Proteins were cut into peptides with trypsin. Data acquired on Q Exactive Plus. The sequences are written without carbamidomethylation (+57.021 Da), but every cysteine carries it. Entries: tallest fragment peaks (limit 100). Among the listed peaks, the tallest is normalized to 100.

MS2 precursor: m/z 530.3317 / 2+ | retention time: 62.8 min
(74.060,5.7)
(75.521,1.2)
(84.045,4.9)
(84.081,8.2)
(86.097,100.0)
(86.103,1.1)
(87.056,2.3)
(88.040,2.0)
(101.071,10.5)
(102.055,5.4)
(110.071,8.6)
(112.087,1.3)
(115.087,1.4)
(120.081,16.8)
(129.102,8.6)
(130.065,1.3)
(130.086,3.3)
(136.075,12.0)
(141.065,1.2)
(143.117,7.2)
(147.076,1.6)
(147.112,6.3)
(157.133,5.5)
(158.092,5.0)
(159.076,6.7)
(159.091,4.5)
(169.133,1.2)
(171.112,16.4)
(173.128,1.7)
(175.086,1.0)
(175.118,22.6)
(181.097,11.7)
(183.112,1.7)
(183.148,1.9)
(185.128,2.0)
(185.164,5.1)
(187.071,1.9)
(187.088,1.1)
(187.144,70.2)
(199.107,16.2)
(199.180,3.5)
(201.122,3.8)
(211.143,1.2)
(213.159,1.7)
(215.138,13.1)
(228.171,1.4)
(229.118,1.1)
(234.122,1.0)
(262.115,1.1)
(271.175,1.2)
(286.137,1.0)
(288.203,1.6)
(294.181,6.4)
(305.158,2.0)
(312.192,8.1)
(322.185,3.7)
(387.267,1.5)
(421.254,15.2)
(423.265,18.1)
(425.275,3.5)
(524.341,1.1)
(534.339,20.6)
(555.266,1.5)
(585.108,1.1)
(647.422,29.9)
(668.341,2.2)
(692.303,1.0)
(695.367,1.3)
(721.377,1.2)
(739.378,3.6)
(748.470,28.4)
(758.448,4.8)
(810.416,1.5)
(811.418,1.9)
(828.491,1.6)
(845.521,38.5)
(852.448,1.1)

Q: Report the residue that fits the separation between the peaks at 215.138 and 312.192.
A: Between the peaks lies a gap of 97.054, matching proline (P), for which the residue mass is 97.053.

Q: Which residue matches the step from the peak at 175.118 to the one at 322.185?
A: A difference of 147.067 is observed; it matches phenylalanine (F), residue mass 147.068.

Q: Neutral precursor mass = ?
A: Using (m/z − 1.00728) × 2, the mass is 1058.649 Da.

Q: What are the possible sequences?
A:
1) TLPTLIVFR - 0.99

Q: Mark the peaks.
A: {"y1": 175.118, "y2": 322.185, "y3": 421.254, "y4": 534.339, "y5": 647.422, "y6": 748.470, "y7": 845.521, "y7++": 423.265, "b2": 215.138, "b3": 312.192, "y1-NH3": 158.092, "y2-NH3": 305.158, "y7-NH3": 828.491, "b3-H2O": 294.181, "a1": 74.060, "a2": 187.144, "int(PT-CO)": 171.112, "int(PT-H2O)": 181.097, "int(LP-CO)": 183.148, "int(IV-CO)": 185.164, "int(PT)": 199.107, "int(LP)": 211.143, "int(IV)": 213.159, "int(LPTL)": 425.275, "int(PTLIV)": 524.341, "immonium L/I": 86.097, "immonium R-NH3": 112.087, "immonium F": 120.081}